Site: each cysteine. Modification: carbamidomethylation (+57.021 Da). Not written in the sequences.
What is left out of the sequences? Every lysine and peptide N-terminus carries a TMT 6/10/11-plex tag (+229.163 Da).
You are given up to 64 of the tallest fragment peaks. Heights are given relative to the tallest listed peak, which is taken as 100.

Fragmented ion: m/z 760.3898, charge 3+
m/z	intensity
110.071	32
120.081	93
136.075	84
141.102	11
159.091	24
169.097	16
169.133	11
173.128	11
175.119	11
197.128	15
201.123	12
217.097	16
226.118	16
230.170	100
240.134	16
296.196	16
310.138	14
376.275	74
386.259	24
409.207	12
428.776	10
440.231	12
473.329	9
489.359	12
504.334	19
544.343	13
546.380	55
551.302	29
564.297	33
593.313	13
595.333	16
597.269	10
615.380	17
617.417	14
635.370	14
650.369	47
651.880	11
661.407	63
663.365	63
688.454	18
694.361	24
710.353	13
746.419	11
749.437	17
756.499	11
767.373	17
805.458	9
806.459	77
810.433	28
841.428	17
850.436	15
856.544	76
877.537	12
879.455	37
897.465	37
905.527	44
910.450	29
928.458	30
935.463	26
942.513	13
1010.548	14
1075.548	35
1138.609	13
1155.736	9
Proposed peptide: FSETFSLYPQFMFHLR
Posterior probability: 0.90
Mods: only the fixed ones | Molecular formula: C107[13C]4H156N23[15N]O26S | Calculated mass: 2278.1448 Da | Explained intensity: 28% | Bonds covered: 7 of 15 | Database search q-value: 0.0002 | Protein: Protein transport protein Sec23A (Sec23a, Q01405) | Organism: Mus musculus | Precursor neutral mass: 2278.148 Da | Order not shown by the fragments: F1-E3, L7-Y8, P9-Q10, F11-L15
Fragment assignments: {"110.071": "imm. H", "120.081": "imm. F", "136.075": "imm. Y", "175.119": "y1", "230.170": "cleaved tag", "593.313": "b3", "694.361": "b4", "841.428": "b5", "850.436": "y6", "910.450": "b6-H2O", "928.458": "b6", "1075.548": "y8"}

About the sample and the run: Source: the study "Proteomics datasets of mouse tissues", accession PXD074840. Taxonomy: Mus musculus. Experimental condition: strain: C57BL/6N; sex: male and female mixed in TMT set. enzyme=trypsin. Fragment spectra were generated by HCD and measured on Orbitrap Exploris 240.